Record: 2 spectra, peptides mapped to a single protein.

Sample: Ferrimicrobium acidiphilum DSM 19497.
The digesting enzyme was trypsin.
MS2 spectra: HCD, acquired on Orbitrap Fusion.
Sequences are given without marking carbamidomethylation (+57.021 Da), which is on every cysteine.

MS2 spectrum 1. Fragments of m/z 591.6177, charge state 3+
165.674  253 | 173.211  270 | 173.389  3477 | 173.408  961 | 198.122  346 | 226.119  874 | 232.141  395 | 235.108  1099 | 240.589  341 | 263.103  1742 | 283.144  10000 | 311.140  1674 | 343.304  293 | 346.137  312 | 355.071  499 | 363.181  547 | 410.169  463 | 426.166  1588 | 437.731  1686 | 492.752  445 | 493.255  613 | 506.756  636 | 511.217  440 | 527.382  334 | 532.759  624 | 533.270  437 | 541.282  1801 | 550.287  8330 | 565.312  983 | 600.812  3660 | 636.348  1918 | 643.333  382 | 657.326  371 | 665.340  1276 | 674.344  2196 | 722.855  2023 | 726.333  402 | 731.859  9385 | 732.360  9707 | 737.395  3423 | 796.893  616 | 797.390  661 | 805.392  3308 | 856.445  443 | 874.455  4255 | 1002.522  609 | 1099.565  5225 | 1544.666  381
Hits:
- YFDFTPQHTASFVGR | high
Annotation: 232.14 (y2) | 565.31 (y5) | 636.35 (y6) | 737.40 (y7) | 874.46 (y8) | 437.73 (y8^2+) | 1002.52 (y9) | 1099.57 (y10) | 550.29 (y10^2+) | 600.81 (y11^2+) | 674.34 (y12^2+) | 731.86 (y13^2+) | 805.39 (y14^2+) | 311.14 (b2) | 426.17 (b3) | 856.45 (y8-H2O) | 492.75 (y9-H2O^2+) | 541.28 (y10-H2O^2+) | 665.34 (y12-H2O^2+) | 722.86 (y13-H2O^2+) | 283.14 (a2) | 226.12 (internal PQ) | 235.11 (internal SF) | 263.10 (internal FD) | 363.18 (internal PQH) | 410.17 (internal FDF) | 511.22 (internal FDFT) | 732.36 (y13^2+ iso1)

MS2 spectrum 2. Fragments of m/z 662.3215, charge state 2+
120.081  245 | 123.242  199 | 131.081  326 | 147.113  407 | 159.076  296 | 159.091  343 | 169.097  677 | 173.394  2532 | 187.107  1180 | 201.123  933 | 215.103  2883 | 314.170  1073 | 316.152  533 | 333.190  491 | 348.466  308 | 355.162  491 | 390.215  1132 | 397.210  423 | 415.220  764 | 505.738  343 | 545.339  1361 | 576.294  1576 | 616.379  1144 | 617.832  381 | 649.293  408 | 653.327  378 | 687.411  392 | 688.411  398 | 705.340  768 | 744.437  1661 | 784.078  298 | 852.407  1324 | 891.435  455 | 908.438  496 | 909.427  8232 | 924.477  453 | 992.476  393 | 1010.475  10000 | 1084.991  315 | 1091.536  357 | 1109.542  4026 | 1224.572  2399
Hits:
- VDVTGFQ(deam)WGWK | high
Annotation: 147.11 (y1) | 333.19 (y2) | 390.22 (y3) | 576.29 (y4) | 705.34 (y5) | 852.41 (y6) | 909.43 (y7) | 1010.48 (y8) | 505.74 (y8^2+) | 1109.54 (y9) | 1224.57 (y10) | 215.10 (b2) | 314.17 (b3) | 415.22 (b4) | 1091.54 (y9-H2O) | 397.21 (b4-H2O) | 187.11 (a2) | 131.08 (internal TG-CO) | 159.08 (internal TG) | 201.12 (internal VT) | 316.15 (internal DVT) | 120.08 (immonium F) | 159.09 (immonium W)

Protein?
Cytochrome c oxidase subunit 2 (ctaC1, A0A0D8FYN9).

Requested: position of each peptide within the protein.
VDVTGFQWGWK (140-150), YFDFTPQHTASFVGR (210-224).

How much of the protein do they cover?
Coverage 10% (26/258 residues).